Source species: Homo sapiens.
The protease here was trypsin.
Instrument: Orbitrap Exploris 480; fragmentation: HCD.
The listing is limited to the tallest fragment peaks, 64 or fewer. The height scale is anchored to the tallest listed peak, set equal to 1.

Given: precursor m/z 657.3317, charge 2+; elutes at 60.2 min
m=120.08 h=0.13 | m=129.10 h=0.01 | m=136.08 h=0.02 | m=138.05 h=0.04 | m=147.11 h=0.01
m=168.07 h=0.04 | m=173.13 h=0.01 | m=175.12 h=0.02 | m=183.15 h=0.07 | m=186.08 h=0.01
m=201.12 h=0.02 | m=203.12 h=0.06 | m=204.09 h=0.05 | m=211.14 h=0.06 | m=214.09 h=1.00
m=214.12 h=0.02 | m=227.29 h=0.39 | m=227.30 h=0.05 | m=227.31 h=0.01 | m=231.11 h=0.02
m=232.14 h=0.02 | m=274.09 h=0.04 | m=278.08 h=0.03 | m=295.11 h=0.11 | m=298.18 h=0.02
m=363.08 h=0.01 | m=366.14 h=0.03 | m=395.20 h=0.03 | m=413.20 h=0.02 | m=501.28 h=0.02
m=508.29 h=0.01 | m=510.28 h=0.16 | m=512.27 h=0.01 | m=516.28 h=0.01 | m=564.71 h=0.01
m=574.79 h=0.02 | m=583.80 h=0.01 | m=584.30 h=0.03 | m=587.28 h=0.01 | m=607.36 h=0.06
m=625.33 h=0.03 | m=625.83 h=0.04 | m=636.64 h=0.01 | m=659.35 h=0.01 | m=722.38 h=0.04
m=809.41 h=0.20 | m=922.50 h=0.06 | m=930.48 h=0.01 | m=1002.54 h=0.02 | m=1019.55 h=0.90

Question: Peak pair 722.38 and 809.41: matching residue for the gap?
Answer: Measured gap 87.03 versus residue mass 87.03: a match to serine (S).

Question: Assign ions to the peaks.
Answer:
175.12 → y1+
232.14 → y2+
395.20 → y3+
508.29 → y4+
607.36 → y5+
722.38 → y6+
809.41 → y7+
922.50 → y8+
1019.55 → y9+
510.28 → y9++
583.80 → y10++
295.11 → b2+
501.28 → y9-H2O++
574.79 → y10-H2O++
231.11 → b2-CH4SO+
625.33 → prec-CH4SO++
173.13 → int(LS-CO)
183.15 → int(PL-CO)
201.12 → int(LS)
211.14 → int(PL)
298.18 → int(PLS)
413.20 → int(PLSD)
512.27 → int(PLSDV)
120.08 → imm. F
136.08 → imm. Y
625.83 → prec-CH4SO++ isotope

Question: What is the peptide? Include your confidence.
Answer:
* FM[Oxidation]PLSDVLYGR, probability 0.99

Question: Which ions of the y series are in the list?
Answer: y1, y2, y3, y4, y5, y6, y7, y8, y9 and y10.

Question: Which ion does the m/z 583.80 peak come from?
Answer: You are looking at y10++ at m/z 583.80, which corresponds to the last 10 residues (MPLSDVLYGR), charge 2+.

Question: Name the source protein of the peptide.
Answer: ADP-ribosyl cyclase/cyclic ADP-ribose hydrolase 2 (BST1, Q10588), residues 126 to 136.